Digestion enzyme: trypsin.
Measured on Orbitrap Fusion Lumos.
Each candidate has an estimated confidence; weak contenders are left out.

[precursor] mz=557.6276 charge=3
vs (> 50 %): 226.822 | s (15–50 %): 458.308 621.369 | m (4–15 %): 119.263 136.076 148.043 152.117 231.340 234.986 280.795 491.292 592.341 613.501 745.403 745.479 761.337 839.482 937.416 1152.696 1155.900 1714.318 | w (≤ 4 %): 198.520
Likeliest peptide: (tmtpro)-WTDDDLYGIIR, 99%
Intensity explained: 30%; Cleavages seen: 5 of 10; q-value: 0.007; Stretches of unproven order: G8-R11
Identified fragments: 136.076 imm(Y), 458.308 y4, 491.292 b1, 592.341 b2, 621.369 y5, 937.416 b5